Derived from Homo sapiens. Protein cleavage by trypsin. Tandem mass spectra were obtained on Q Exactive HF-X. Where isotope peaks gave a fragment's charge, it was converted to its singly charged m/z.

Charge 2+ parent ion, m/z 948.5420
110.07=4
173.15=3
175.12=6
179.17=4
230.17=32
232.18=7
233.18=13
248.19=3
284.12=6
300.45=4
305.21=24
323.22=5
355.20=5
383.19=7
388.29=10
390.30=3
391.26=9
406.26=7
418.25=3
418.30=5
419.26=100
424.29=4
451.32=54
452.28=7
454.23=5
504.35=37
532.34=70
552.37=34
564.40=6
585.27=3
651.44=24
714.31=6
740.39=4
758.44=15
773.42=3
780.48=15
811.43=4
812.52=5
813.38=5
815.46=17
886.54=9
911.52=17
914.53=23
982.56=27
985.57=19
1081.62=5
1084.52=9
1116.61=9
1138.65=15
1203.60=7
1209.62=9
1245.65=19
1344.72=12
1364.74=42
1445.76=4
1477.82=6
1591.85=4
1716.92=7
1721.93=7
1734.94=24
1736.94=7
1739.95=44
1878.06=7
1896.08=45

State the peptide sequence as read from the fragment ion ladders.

A neutral mass of 1895.069 Da follows from the precursor at m/z 948.5420 with charge 2+.

y ions: C-terminus first, starting mass water plus a proton (19.018):
y1 451.32: +432.30 = K(+304.21)
y2 552.37: +101.05 = T
y3 651.44: +99.07 = V
y4 780.48: +129.04 = E
y5 911.52: +131.04 = M
y6 982.56: +71.04 = A
y7 1081.62: +99.06 = V
y8 1138.65: +57.03 = G
y10 1364.74: +226.09 = possibly E + P
y11 1477.82: +113.08 = L/I
Spacing between the final y ion and MH+: 418.26 = N with the terminal +304.21

b ladder from the N-terminus, baseline proton = 1.007:
b1 419.26: +418.25 = N with the terminal +304.21
b2 532.34: +113.08 = L/I
b4 758.44: +226.10 = possibly E + P
b5 815.46: +57.02 = G
b6 914.53: +99.07 = V
b7 985.57: +71.04 = A
b8 1116.61: +131.04 = M
b9 1245.65: +129.04 = E
b10 1344.72: +99.07 = V
b11 1445.76: +101.04 = T
Subtract the last b ion from the whole peptide (MH+, less water): 432.31 = K(+304.21)

These singly charged ions give only part of the sequence: [+304.2071]-NL<226.10>GVAMEVTK[+304.2071]. Leu and Ile weigh the same, so both are written L.

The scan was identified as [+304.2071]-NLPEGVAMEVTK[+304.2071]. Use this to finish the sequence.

Gap 226.10 -> PE (226.095)
Whole peptide: calculated 1895.068 Da, measured 1895.069.

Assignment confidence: very strong
Ions assigned:
int. PEG: 284.12
whole tag: 305.21
int. PEGV: 383.19
a1: 391.26
b1: 419.26
y1: 451.32
int. PEGVA: 454.23
a2: 504.35
b2: 532.34
y2: 552.37
int. PEGVAM: 585.27
y3: 651.44
b4: 758.44
y4: 780.48
b5: 815.46
a6: 886.54
y5: 911.52
b6: 914.53
y6: 982.56
b7: 985.57
y7: 1081.62
b8: 1116.61
y8: 1138.65
b9: 1245.65
b10: 1344.72
y10: 1364.74
b11: 1445.76
y11: 1477.82
p: 1896.08